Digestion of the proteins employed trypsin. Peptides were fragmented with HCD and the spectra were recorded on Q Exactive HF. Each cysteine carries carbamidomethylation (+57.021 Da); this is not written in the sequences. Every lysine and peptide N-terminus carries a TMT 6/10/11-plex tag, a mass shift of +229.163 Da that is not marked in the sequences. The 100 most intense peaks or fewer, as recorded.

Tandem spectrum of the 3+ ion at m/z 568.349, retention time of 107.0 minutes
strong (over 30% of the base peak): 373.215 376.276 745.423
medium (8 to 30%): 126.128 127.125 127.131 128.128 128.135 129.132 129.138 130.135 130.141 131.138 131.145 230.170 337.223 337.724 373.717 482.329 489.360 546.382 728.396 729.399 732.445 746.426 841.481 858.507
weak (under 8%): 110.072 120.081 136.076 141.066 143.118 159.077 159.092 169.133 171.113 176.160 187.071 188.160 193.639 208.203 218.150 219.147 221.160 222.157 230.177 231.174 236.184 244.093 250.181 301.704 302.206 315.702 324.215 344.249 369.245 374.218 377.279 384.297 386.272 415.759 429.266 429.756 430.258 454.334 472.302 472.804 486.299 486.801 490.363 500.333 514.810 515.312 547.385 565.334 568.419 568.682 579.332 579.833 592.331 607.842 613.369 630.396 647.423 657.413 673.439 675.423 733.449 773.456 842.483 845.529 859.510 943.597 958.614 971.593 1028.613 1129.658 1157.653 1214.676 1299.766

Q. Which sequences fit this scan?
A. RLMDLLGEGLK
Certainty: very high

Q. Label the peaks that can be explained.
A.
b4²⁺ 373.215
y1 376.276
b4 745.423
b4²⁺ 13C 373.717
b4-NH3 728.396
reporter ion 129.132
cleaved tag 230.170
y3 546.382
reporter ion 126.128
reporter ion 127.131
y5 732.445
reporter ion 129.138
reporter ion 130.135
reporter ion 131.138
reporter ion 127.125
reporter ion 128.135
reporter ion 128.128
reporter ion 131.145
reporter ion 130.141
b2-NH3 482.329
y2 489.360
b4 13C 746.426
b4-NH3 13C 729.399
b5 858.507
b5-NH3 841.481
y5 13C 733.449
b5²⁺ 429.756
y4 675.423
int GE 187.071
b1²⁺ 193.639
y3 13C 547.385
b3-NH3 613.369
y1 13C 377.279
b4²⁺ 13C2 374.218
y6 845.529
b1 386.272
b7²⁺ 13C 515.312
b7²⁺ 514.810
int LG-CO 143.118
b3²⁺ 315.702
b5-NH3 13C 842.483
int GEG 244.093
b5²⁺ 13C 430.258
b9²⁺ 607.842
b3 630.396
b5 13C 859.510
y7 958.614
b8²⁺ 579.332
b6²⁺ 486.299
b7 1028.613
y4-H2O 657.413
int GE-CO 159.077
a6 943.597
b9 1214.676
b6 971.593
b2²⁺ 250.181
a8 1129.658
cleaved tag 13C 231.174
b6²⁺ 13C 486.801
b8 1157.653
y2 13C 490.363
int LG 171.113
y10-H2O 1299.766
b8²⁺ 13C 579.833